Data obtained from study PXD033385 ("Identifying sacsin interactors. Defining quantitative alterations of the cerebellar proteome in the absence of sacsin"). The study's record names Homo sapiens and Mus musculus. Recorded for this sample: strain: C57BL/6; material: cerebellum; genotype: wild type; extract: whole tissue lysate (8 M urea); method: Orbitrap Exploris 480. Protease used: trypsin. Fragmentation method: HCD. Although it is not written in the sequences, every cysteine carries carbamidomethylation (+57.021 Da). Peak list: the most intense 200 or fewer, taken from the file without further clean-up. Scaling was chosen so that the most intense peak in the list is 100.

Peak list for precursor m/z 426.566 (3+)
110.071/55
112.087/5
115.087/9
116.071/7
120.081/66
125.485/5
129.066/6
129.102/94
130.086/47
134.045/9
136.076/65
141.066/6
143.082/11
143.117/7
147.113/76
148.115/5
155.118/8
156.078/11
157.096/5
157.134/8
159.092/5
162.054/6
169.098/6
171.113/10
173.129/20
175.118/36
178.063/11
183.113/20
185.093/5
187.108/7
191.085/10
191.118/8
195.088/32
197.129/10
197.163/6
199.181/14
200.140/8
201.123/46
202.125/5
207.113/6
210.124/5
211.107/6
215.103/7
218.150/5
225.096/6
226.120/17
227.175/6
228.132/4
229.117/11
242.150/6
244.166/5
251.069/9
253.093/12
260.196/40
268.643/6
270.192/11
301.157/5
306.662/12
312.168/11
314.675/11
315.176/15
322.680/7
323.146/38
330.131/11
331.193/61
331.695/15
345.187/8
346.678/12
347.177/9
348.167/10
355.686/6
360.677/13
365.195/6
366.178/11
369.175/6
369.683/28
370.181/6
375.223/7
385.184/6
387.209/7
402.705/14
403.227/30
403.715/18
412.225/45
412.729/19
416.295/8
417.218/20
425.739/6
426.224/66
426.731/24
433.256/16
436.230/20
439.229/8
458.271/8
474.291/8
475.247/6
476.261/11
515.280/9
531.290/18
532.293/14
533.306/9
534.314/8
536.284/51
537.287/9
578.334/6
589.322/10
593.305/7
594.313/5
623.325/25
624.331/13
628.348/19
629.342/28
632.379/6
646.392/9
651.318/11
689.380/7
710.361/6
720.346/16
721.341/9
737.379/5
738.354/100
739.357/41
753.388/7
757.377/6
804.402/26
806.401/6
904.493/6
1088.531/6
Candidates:
1. GHQLLS[Dehydrated]ADVDIK - 85%
PTMs: dehydration on S6 | Calculated monoisotopic mass: 1276.6775 Da | Intensity explained: 25% | Bonds covered: 9 of 11 | Stretches of unproven order: G1-H2, S6-A7
Peaks accounted for:
  110.071 H immonium
  129.102 y(1)-H2O
  130.086 y(1)-NH3
  147.113 y(1)
  148.115 y(1) M+1
  195.088 b(2)
  260.196 y(2)
  301.157 b(6)-NH3++
  323.146 b(3)
  330.131 int(DVD)
  345.187 b(7)++
  365.195 y(7)++
  369.175 int(LS[Dehydrated]AD)
  375.223 y(3)
  402.705 b(8)++
  436.230 b(4)
  474.291 y(4)
  533.306 y(10)-H2O++
  589.322 y(5)
  689.380 b(7)
  804.402 b(8)